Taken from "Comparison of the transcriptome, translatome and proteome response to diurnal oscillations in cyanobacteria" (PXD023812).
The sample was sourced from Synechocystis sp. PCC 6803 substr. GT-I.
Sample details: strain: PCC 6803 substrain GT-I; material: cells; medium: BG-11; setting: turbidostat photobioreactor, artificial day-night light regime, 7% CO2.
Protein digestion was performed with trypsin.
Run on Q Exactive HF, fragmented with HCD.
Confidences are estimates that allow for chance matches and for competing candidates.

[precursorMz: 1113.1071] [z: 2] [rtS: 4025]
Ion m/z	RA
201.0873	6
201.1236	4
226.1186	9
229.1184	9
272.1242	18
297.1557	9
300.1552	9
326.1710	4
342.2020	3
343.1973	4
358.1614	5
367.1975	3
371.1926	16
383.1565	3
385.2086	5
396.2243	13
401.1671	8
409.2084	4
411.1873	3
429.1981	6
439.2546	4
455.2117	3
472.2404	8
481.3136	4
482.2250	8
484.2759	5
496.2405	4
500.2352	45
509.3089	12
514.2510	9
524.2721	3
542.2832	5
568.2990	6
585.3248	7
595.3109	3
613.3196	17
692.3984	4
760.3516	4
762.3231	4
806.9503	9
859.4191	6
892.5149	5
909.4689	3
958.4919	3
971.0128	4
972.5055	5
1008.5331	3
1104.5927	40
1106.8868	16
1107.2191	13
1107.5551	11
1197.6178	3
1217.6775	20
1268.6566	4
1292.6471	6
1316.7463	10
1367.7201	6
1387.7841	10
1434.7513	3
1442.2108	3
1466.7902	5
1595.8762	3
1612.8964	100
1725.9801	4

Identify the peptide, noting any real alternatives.
AAEVEIPQAVLPDTVFEAVVK (prob. 0.99)

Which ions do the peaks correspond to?
y6 (692.3984) | y8 (892.5149) | y10 (1104.5927) | y11 (1217.6775) | y12 (1316.7463) | y13 (1387.7841) | y15 (1612.8964) | y15(2+) (806.9503) | y16 (1725.9801) | b3 (272.1242) | b4 (371.1926) | b5 (500.2352) | b6 (613.3196) | b9 (909.4689) | b10 (1008.5331) | b14 (1434.7513) | y15-NH3 (1595.8762) | b5-H2O (482.2250) | b6-H2O (595.3109) | a4 (343.1973) | a5 (472.2404) | a6 (585.3248) | internal-AE (201.0873) | internal-TV (201.1236) | internal-PQ (226.1186) | internal-EV (229.1184) | internal-PQA (297.1557) | internal-AEV (300.1552) | internal-LPD (326.1710) | internal-VEI (342.2020) | internal-EVE (358.1614) | internal-PQAV (396.2243) | internal-AEVE (429.1981) | internal-VEIP (439.2546) | internal-PQAVL (509.3089)

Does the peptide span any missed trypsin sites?
Missed cleavages: none.

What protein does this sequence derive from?
Cytochrome f (petA, P26287), residues 75 to 95.

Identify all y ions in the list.
y6, y8, y10, y11, y12, y13, y15 and y16.